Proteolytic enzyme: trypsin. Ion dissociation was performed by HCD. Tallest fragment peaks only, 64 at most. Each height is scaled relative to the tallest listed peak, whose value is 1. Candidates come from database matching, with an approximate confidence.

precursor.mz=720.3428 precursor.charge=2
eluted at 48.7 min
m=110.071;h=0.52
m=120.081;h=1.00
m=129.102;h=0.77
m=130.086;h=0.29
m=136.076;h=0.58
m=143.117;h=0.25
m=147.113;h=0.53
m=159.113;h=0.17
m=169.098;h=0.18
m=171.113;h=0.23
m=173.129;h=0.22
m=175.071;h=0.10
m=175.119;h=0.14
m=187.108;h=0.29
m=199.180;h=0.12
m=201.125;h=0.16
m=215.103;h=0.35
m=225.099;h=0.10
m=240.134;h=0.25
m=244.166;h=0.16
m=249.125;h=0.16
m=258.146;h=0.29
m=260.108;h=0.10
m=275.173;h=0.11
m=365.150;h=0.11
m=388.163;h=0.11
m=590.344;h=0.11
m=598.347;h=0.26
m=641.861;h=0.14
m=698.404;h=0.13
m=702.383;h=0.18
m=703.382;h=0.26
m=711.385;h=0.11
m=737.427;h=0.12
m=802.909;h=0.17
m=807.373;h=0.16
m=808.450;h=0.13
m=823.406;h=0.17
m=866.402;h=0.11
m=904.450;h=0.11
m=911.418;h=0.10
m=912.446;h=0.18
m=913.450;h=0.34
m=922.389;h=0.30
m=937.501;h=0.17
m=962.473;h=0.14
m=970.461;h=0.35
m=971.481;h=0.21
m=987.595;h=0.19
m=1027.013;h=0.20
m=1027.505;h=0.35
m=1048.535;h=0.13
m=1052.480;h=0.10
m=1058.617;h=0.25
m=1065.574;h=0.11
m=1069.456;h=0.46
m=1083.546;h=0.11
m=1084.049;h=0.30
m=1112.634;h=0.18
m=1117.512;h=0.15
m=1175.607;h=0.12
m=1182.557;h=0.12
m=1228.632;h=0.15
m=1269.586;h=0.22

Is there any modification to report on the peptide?
No, none to report.

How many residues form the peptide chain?
It contains 13 residues.

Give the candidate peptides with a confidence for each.
#1 VASLFDSNQICDK - 0.99

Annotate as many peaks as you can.
F immonium = 120.081, y1-H2O+ = 129.102, y1+ = 147.113, y9+ = 1069.456, y8+ = 922.389, y1-NH3+ = 130.086, b3+ = 258.146, a2+ = 143.117, b3-H2O+ = 240.134, b2+ = 171.113, y11+ = 1269.586, y7+ = 807.373, b9+ = 962.473, y10+ = 1182.557, y3+ = 365.150